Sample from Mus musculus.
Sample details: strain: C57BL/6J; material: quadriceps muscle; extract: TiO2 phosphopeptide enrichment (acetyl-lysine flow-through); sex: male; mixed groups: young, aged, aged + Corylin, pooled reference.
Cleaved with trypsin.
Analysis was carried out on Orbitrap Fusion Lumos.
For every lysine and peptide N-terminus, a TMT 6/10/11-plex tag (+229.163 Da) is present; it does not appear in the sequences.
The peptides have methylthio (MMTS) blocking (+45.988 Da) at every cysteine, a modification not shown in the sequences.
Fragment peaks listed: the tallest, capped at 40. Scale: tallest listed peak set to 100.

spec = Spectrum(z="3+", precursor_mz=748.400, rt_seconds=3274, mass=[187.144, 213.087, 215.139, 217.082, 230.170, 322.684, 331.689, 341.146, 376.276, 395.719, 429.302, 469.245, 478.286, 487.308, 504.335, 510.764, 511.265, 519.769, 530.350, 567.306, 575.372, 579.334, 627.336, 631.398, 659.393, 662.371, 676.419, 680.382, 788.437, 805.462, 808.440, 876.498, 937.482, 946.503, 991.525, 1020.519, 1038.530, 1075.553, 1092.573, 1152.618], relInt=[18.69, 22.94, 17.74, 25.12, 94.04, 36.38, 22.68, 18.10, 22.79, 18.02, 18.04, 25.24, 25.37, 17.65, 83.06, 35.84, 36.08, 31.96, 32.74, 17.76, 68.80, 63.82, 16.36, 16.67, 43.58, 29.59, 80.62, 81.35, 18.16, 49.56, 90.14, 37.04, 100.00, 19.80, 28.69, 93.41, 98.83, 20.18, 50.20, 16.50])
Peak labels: y7 991.53, y8 1092.57, b2 478.29, b3 579.33, b4 680.38, b5 808.44, b6 937.48, b7 1038.53, y2-H2O 487.31, y4-H2O 659.39, y5-H2O 788.44, y8-NH3 1075.55, b4-H2O 662.37, b7-H2O 1020.52, internal TI-CO 187.14, internal TI 215.14, internal AK 429.30, internal TAK 530.35, cleaved tag 230.17
Candidate: TFTTQETITNAETAKE
Confidence in the match: 99%
Chemical formula: C91[13C]8H161N21[15N]2O35; Intensity explained: 57%; Bond coverage: 8 of 15; Measured neutral mass: 2242.178 Da; Peptide ends: one end was not made by the enzyme; Order not fixed by the main ion series: T1-F2, N10-E16